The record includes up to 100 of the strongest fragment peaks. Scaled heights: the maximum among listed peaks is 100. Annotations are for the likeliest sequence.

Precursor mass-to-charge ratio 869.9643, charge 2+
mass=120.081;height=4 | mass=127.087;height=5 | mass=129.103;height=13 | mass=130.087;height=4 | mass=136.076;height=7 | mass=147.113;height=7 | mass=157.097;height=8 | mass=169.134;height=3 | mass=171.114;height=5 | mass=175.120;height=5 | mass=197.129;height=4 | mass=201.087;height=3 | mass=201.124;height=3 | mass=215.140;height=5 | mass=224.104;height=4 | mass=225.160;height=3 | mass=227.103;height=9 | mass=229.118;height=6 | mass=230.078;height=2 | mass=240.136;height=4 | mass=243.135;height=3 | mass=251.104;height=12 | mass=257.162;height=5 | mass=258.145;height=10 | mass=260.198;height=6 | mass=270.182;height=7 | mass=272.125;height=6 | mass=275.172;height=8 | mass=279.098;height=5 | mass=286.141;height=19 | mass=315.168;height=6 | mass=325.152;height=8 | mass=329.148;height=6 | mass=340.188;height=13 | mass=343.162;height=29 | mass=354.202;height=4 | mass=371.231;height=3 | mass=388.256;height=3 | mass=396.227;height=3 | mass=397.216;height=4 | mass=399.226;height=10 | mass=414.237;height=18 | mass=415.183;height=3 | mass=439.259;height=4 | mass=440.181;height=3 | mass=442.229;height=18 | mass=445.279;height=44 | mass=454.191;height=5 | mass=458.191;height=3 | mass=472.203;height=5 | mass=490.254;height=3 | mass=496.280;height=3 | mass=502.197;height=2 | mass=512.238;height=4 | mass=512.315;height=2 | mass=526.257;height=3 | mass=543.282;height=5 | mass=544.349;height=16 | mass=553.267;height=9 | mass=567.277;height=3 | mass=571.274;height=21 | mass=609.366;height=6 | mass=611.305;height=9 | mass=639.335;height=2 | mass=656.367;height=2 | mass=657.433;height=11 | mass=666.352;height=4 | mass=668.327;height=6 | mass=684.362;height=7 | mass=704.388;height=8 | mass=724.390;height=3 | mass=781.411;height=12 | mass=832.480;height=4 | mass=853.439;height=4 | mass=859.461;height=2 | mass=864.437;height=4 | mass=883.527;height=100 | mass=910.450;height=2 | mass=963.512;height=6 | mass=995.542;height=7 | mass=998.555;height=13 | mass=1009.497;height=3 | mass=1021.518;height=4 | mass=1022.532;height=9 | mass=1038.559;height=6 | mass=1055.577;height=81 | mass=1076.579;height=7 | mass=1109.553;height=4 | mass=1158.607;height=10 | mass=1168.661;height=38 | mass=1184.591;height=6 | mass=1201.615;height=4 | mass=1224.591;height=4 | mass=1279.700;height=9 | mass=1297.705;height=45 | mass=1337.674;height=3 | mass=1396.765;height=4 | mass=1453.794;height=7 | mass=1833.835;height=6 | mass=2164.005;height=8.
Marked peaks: 147.113 y1+ | 275.172 y2+ | 388.256 y3+ | 445.279 y4+ | 544.349 y5+ | 657.433 y6+ | 883.527 y8+ | 998.555 y9+ | 1055.577 y10+ | 1168.661 y11+ | 1297.705 y12+ | 1396.765 y13+ | 1453.794 y14+ | 286.141 b3+ | 343.162 b4+ | 442.229 b5+ | 571.274 b6+ | 684.362 b7+ | 129.103 y1-H2O+ | 130.087 y1-NH3+ | 257.162 y2-H2O+ | 371.231 y3-NH3+ | 1038.559 y10-NH3+ | 1279.700 y12-H2O+ | 325.152 b4-H2O+ | 553.267 b6-H2O+ | 666.352 b7-H2O+ | 258.145 a3+ | 315.168 a4+ | 414.237 a5+ | 543.282 a6+ | 656.367 a7+ | 157.097 int(GV) | 171.114 int(LG) | 201.124 int(DL-CO) | 215.140 int(EI-CO) | 227.103 int(PE) | 229.118 int(DL) | 243.135 int(EI) | 270.182 int(LGV) | 340.188 int(PEL) | 399.226 int(LGVE) | 415.183 int(EIGD) | 439.259 int(PELV) | 496.280 int(PELVG) | 609.366 int(PELVGI)
Peptide: GDLGVEIGDPELVGIQK [99%]
Modifications: none; Chemical formula: C76H127N19O27; Bond coverage: 13 of 16; Order not shown by the fragments: G1-L3, P10-E11

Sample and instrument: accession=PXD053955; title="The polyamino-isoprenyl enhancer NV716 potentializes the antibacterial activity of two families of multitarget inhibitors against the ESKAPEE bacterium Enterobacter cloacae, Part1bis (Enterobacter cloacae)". The sample was prepared from Enterobacter cloacae. Digestion protease: trypsin. Instrument for these spectra: Q Exactive Plus. Processing: isotope clusters collapsed and converted to charge 1; other peaks left as measured.